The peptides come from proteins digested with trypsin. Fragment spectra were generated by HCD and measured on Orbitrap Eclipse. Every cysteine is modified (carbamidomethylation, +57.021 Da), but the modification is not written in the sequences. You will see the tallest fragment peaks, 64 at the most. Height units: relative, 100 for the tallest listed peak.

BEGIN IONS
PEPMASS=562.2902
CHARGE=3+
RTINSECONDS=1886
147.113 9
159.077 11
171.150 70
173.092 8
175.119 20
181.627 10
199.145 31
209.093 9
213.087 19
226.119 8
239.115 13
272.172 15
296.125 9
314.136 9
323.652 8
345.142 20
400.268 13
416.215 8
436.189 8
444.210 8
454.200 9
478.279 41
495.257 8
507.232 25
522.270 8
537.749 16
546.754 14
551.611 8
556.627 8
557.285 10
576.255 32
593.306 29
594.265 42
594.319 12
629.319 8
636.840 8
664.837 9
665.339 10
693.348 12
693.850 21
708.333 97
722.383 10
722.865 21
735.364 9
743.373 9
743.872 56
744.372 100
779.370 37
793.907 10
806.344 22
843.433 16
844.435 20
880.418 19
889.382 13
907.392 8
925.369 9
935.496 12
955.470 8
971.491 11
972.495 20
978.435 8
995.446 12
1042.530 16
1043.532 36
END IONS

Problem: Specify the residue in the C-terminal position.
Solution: R = arginine.

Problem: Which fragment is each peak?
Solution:
y1	175.12
y2	272.17
y3	400.27
y6	744.37
y7	843.43
y8	972.50
y9	1043.53
y9++	522.27
y11++	629.32
y12++	664.84
y13++	693.35
y14++	743.87
b2	199.15
y8-NH3	955.47
y14-NH3++	735.36
a2	171.15
p-NH3+++	556.63
internal TGAD	345.14
y12++ isotope	665.34

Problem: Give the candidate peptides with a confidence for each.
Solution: VVTGADVAQ[Deamidated]VNDDKPR
How sure: 85%
Runners-up: VVTGADVAQVN[Deamidated]DDKPR (10%)
The doubt is over which residue is modified.

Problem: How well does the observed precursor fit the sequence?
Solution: From the calculated m/z, 562.2882, an error of +3.6 ppm follows.

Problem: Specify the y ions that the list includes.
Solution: y1, y2, y3, y6, y7, y8, y9, y11, y12, y13 and y14.